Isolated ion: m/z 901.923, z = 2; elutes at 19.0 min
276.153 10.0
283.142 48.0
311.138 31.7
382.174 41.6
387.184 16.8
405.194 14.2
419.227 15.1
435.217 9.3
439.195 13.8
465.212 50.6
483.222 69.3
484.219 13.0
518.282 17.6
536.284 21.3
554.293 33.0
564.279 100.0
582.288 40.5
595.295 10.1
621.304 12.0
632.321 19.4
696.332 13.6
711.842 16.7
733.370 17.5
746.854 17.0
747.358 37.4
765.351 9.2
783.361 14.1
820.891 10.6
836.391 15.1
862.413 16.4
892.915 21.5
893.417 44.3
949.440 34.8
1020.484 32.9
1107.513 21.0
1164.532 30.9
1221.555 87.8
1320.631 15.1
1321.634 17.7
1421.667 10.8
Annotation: 564.279 [b5-18]; 1221.555 [y12]; 483.222 [b4]; 465.212 [b4-18]; 283.142 [a2]; 893.417 [precursor-17^2]; 382.174 [b3]; 582.288 [b5]; 949.440 [y8]; 554.293 [a5]; 1020.484 [y9]; 311.138 [b2]; 1164.532 [y11]; 892.915 [precursor-18^2]; 1107.513 [y10]; 632.321 [y5]; 1321.634 [y13 13C]; 518.282 [y4]; 733.370 [y6]; 746.854 [y15^2]; 387.184 [y3-18]; 862.413 [y7]; 419.227 [FATV internal]; 836.391 [b9-18]; 1320.631 [y13]; 405.194 [y3]; 783.361 [b8]; 696.332 [b7]; 621.304 [b6-18]; 1421.667 [y14]; 276.153 [y2]; 765.351 [b8-18]
Candidates: {"YFATVGGSASETNIEEK": "99%"}
Mods: none | Explained intensity: 88% | Cleavages seen: 14 of 16 | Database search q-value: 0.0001 | Protein's organism: Homo sapiens | Measured neutral mass: 1801.831 Da | Order taken from the database: Y1-F2, E16-K17

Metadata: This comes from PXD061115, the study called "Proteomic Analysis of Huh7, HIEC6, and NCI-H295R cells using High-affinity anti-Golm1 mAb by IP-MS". Organism of origin: Homo sapiens. Proteins were digested with trypsin. MS/MS acquired on Bruker Daltonics timsTOF series.